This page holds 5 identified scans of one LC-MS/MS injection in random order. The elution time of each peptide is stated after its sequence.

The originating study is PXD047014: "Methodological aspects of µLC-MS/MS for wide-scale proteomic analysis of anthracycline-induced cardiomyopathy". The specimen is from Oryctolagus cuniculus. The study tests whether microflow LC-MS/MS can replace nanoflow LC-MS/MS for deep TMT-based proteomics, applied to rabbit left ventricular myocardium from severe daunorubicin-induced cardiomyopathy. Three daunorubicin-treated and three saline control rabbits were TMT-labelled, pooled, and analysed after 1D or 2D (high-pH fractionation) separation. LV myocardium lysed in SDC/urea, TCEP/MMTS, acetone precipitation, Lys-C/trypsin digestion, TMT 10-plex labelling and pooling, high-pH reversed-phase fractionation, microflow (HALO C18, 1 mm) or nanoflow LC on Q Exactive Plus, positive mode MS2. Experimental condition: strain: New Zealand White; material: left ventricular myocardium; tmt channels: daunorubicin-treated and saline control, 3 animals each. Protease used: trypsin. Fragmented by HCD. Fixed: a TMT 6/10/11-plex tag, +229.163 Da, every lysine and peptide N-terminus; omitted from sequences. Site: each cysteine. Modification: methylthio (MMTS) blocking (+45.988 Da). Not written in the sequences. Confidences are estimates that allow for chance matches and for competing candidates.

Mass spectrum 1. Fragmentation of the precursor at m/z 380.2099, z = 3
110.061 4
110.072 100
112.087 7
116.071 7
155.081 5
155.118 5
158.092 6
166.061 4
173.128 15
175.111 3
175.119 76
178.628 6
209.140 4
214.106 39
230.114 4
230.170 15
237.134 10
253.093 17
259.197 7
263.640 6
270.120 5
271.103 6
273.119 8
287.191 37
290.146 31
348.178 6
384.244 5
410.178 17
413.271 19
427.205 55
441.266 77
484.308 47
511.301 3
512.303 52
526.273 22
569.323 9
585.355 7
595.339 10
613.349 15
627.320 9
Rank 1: GPGATVHDR
ID confidence: confident, 99%
Identified fragments:
175.119 → y1
290.146 → y2
427.205 → y3
214.106 → y3^2
526.273 → y4
263.640 → y4^2
627.320 → y5
287.191 → b1
384.244 → b2
441.266 → b3
512.303 → b4
613.349 → b5
158.092 → y1-NH3
273.119 → y2-NH3
410.178 → y3-NH3
595.339 → b5-H2O
259.197 → a1
413.271 → a3
484.308 → a4
585.355 → a5
155.081 → PG internal
209.140 → VH-CO internal
230.114 → GAT internal
237.134 → VH internal
253.093 → HD internal
110.072 → immonium H
112.087 → immonium R-NH3
230.170 → cleaved tag
Elution time: 16.2 minutes

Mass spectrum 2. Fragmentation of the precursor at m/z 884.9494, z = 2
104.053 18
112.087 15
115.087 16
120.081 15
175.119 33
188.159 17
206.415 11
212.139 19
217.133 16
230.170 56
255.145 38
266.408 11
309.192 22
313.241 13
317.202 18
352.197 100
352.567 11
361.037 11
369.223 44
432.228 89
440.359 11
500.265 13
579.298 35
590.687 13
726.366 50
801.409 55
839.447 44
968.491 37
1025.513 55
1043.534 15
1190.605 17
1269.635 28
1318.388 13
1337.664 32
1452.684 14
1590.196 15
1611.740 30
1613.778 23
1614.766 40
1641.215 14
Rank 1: SDFFLEGPFMPPR
ID confidence: confident, 99%
Identified fragments:
175.119 → y1
369.223 → y3
500.265 → y4
801.409 → y7
1043.534 → y9
1190.605 → y10
1337.664 → y11
1452.684 → y12
317.202 → b1
432.228 → b2
579.298 → b3
726.366 → b4
839.447 → b5
968.491 → b6
1025.513 → b7
1269.635 → b9
255.145 → y2-NH3
352.197 → y3-NH3
104.053 → immonium M
112.087 → immonium R-NH3
120.081 → immonium F
230.170 → cleaved tag
Elution time: 83.3 minutes

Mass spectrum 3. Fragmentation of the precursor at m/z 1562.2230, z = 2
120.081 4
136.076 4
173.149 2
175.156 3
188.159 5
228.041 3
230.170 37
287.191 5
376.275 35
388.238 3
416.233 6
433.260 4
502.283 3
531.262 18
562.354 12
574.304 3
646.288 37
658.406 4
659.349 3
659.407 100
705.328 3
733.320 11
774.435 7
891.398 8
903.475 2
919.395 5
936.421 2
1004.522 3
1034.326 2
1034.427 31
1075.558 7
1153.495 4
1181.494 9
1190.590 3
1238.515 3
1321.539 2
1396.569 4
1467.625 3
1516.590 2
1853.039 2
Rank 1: GEDDSWDFGTGAGFYVDATEDPWK
ID confidence: confident, 99%
Identified fragments:
376.275 → y1
562.354 → y2
659.407 → y3
774.435 → y4
903.475 → y5
1004.522 → y6
1075.558 → y7
1190.590 → y8
287.191 → b1
416.233 → b2
531.262 → b3
646.288 → b4
733.320 → b5
919.395 → b6
1034.427 → b7
1181.494 → b8
1238.515 → b9
1396.569 → b11
1467.625 → b12
1321.539 → b10-H2O
388.238 → a2
705.328 → a5
891.398 → a6
1153.495 → a8
120.081 → immonium F
136.076 → immonium Y
230.170 → cleaved tag
Elution time: 83.0 minutes

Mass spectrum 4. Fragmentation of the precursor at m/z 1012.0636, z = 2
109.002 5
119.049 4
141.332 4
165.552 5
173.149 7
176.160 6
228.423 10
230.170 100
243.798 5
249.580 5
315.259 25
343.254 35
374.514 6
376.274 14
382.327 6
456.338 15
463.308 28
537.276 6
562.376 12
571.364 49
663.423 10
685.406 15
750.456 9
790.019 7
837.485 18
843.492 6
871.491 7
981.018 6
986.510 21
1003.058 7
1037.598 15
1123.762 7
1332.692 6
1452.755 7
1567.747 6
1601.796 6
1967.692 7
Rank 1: LLDNWDSLSSTVSK
ID confidence: confident, 99%
Identified fragments:
376.274 → y1
463.308 → y2
562.376 → y3
663.423 → y4
750.456 → y5
837.485 → y6
1037.598 → y8
1452.755 → y11
343.254 → b1
456.338 → b2
571.364 → b3
685.406 → b4
871.491 → b5
986.510 → b6
315.259 → a1
843.492 → a5
1003.058 → p-H2O^2
230.170 → cleaved tag
Elution time: 79.5 minutes

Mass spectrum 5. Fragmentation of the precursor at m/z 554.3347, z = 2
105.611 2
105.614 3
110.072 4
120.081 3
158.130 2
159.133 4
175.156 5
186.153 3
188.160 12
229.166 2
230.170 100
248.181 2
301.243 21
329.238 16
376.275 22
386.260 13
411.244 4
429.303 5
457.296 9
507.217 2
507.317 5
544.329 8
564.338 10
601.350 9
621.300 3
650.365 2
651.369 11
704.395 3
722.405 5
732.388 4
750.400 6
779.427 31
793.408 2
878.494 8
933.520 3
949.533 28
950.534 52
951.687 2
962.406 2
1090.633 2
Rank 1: GIGSGMK
ID confidence: probable, 95%
Identified fragments:
376.275 → y1
507.317 → y2
564.338 → y3
651.369 → y4
411.244 → y6^2
457.296 → b3
544.329 → b4
601.350 → b5
732.388 → b6
429.303 → a3
704.395 → a6
230.170 → cleaved tag
Elution time: 37.0 minutes